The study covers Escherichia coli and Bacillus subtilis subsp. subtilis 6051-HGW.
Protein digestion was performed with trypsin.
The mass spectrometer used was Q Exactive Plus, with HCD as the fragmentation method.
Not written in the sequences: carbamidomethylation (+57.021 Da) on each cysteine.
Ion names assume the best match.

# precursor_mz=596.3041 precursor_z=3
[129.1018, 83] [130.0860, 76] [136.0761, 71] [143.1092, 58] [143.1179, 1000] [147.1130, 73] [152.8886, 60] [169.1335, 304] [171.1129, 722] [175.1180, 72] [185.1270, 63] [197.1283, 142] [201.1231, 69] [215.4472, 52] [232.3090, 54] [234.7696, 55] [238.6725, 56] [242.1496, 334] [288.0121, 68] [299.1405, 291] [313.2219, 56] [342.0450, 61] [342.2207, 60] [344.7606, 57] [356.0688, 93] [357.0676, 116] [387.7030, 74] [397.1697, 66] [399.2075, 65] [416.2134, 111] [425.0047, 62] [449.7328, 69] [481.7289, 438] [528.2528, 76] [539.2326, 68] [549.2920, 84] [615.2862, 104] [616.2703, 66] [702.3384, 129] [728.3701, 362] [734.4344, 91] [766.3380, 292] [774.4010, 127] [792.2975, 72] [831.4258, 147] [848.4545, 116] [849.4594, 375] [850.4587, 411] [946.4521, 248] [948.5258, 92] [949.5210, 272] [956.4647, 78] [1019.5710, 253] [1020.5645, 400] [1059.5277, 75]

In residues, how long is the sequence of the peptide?
Residue count: 16.

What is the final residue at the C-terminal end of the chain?
Residue: lysine (K).

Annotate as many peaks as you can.
147.1130: y1+
549.2920: y5+
774.4010: y7+
387.7030: y7++
831.4258: y8+
416.2134: y8++
946.4521: y9+
1059.5277: y10+
528.2528: b4+
615.2862: b5+
728.3701: b6+
129.1018: y1-H2O+
130.0860: y1-NH3+
299.1405: b5-H2O++

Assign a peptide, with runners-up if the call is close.
RENQSLLN(deam)GPQVDTSK
Confidence: confident, 99%

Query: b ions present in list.
b4, b5 and b6.

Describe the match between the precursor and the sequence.
The m/z calculates to 596.3025, so the error is +2.7 ppm.

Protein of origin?
Protein phosphatase CheZ (cheZ, Q8XCG0, Escherichia coli), residues 180 to 195.

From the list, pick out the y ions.
y1, y5, y7, y8, y9 and y10.